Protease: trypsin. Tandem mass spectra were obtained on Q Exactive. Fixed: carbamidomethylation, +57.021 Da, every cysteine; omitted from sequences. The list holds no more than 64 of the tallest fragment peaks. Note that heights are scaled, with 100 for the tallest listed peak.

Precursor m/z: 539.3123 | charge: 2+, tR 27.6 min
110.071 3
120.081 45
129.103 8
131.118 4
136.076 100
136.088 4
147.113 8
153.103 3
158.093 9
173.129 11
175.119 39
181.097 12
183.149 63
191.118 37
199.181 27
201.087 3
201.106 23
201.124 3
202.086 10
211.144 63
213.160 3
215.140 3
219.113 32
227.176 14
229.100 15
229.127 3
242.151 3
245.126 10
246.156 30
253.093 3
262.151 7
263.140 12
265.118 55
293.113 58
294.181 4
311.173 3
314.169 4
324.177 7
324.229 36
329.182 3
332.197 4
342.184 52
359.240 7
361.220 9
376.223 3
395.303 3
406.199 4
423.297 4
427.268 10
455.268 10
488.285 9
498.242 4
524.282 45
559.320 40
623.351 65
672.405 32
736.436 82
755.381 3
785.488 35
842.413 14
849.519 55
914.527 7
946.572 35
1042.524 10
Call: LPMLVYVSR
Conf.: very strong
Other possibilities: none close
Molecular formula: C50H84N12O12S
Calculated mass: 1076.6052 Da
Matched intensity: 47%
Cleavages seen: 7 of 8
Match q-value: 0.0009
Measured neutral mass: 1076.610 Da
Order not shown by the fragments: L1-P2
Fragment assignments: 136.076 is imm(Y) | 158.093 is y1-NH3 | 175.119 is y1 | 183.149 is a2 | 201.106 is int(PM-CO) | 211.144 is b2 | 213.160 is int(LV) | 229.100 is int(PM) | 245.126 is y2-NH3 | 262.151 is y2 | 263.140 is int(VY) | 324.177 is b3-H2O | 342.184 is b3 | 361.220 is y3 | 376.223 is int(LVY) | 455.268 is b4 | 524.282 is y4 | 623.351 is y5 | 736.436 is y6